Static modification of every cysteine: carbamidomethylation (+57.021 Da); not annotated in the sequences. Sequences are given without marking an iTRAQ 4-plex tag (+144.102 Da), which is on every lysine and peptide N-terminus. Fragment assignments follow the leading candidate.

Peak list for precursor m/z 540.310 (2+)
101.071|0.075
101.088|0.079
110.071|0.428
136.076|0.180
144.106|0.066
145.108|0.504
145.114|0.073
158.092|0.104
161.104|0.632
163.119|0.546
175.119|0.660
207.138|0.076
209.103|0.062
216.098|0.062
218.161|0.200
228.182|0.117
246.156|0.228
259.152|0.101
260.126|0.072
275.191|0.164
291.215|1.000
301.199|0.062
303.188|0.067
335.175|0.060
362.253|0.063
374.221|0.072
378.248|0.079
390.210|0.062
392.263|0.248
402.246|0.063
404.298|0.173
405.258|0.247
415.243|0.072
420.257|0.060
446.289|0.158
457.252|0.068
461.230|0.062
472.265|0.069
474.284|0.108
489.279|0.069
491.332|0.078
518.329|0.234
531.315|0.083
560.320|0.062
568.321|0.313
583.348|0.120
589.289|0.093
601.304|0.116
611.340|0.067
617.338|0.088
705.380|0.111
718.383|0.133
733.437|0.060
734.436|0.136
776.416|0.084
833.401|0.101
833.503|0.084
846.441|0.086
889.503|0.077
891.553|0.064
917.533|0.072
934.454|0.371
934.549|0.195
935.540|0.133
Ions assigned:
291.215	y(1)
145.108	cleaved tag
392.263	y(2)
259.152	b(1)
589.289	b(4)
491.332	y(3)
101.071	Imm-Q
461.230	b(3)
Peptide candidates:
- NMAQVTK, probability 99%
PTMs: only the fixed ones | Theoretical neutral mass: 1078.6048 Da | Matched intensity: 21% | From protein: Charged multivesicular body protein 1a (Chmp1a, Q921W0) | Location: 88-94 | Organism: Mus musculus | Measured neutral mass: 1078.605 Da | Stretches of unproven order: M2-A3

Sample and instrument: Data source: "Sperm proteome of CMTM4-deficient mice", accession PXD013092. The analysed material came from Mus musculus. The sample: material: sperm; itraq mix: Cmtm4 knockout and wild type. Protease for the digest: trypsin. These spectra were measured on Q Exactive.